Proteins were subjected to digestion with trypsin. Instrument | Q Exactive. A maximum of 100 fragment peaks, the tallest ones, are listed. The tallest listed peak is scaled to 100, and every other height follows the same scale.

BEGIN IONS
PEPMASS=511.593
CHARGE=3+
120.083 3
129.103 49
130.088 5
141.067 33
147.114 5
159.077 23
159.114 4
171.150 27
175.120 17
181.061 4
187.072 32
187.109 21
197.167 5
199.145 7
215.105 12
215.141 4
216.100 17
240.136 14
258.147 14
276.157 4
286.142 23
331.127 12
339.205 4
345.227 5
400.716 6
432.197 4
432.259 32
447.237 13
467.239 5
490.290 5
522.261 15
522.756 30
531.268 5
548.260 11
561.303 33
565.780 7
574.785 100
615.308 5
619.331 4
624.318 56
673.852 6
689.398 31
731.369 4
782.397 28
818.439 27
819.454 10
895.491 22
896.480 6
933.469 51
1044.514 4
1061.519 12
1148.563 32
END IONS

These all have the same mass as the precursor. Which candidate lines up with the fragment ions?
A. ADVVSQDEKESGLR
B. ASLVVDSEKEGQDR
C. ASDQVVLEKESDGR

The answer is A.

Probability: 99%
Peaks accounted for: 159.077 (a2) | 159.114 (VS-CO internal) | 171.150 (VV-CO internal) | 175.120 (y1) | 187.072 (b2) | 187.109 (VS internal) | 199.145 (VV internal) | 215.105 (DV internal) | 216.100 (SQ internal) | 258.147 (a3) | 286.142 (b3) | 331.127 (SQD internal) | 345.227 (y3) | 400.716 (y7-H2O++) | 432.259 (y4) | 467.239 (y8++) | 522.261 (y9-H2O++) | 522.756 (y9-NH3++) | 531.268 (y9++) | 561.303 (y5) | 565.780 (y10-H2O++) | 574.785 (y10++) | 615.308 (y11-H2O++) | 624.318 (y11++) | 673.852 (y12++) | 689.398 (y6) | 731.369 (y13++) | 818.439 (y7) | 933.469 (y8) | 1061.519 (y9) | 1148.563 (y10)